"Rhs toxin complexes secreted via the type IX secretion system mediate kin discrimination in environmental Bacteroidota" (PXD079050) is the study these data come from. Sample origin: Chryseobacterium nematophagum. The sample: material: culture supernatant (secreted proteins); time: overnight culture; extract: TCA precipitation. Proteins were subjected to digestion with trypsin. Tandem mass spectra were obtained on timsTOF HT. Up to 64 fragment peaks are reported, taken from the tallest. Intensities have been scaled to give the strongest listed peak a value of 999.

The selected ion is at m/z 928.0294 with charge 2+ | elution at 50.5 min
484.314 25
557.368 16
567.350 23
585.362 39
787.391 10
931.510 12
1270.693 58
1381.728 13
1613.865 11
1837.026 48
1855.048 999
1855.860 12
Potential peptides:
- KIELTPEINVDEILTK, probability 0.90
Elemental formula: C83H143N19O28
Monoisotopic mass: 1854.0350 Da
Precursor error: +5.0 ppm
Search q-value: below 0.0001
Protein: Phosphoglucosamine mutase (glmM, A0A3M7TDI4)
Protein's organism: Chryseobacterium nematophagum
Observed mass: 1854.044 Da
Order not shown by the fragments: K1-I2, E3-L4, P6-I8, N9-E12, I13-K16
Explained peaks: 931.510 y8; 1270.693 y11; 1613.865 y14; 484.314 b4; 585.362 b5; 1381.728 b12; 567.350 b5-H2O; 557.368 a5; 1855.048 precursor